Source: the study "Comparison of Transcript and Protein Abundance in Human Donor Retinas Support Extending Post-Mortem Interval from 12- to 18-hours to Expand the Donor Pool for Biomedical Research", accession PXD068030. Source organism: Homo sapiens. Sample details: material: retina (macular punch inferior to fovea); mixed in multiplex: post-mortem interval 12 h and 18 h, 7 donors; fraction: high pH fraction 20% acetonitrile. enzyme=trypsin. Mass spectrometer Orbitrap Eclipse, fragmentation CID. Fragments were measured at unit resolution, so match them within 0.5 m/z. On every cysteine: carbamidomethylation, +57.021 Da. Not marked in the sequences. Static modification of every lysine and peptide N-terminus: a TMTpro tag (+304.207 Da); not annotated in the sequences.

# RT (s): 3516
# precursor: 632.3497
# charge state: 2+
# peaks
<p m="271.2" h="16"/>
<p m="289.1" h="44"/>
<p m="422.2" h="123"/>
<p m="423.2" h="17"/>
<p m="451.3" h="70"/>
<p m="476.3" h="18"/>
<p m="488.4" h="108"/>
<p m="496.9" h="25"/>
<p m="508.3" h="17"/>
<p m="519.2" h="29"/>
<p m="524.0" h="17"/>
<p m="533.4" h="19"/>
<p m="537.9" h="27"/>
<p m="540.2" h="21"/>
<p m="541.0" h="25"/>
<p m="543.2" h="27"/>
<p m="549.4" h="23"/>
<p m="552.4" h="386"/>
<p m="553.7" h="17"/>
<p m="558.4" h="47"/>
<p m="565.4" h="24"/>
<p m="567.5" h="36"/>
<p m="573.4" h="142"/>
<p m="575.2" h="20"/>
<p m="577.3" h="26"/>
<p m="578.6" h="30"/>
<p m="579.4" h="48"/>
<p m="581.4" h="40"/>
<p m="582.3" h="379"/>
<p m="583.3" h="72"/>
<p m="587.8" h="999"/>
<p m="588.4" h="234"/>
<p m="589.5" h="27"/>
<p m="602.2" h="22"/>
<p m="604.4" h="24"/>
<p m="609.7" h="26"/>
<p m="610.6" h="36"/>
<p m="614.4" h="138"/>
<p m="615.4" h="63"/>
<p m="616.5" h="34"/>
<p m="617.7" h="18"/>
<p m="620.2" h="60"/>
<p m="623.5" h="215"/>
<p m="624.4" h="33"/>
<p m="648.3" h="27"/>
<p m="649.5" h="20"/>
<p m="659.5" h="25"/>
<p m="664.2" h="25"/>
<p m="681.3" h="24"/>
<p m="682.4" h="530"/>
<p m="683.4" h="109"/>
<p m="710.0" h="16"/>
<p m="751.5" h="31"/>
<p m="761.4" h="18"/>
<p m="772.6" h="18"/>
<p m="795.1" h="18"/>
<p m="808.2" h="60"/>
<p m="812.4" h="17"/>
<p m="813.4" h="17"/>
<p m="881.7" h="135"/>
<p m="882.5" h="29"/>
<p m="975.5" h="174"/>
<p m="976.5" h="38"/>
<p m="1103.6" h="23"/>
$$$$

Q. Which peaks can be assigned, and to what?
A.
b3 682.4
y6 582.3
parent-H2O++ 623.5
b6 975.5
y7 683.4
y6 iso1 583.3
y3 289.1
b2 581.4
b6 iso1 976.5
b7 1103.6
b4-H2O 761.4

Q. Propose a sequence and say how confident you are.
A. EFTPPVQAA
P(correct): 98%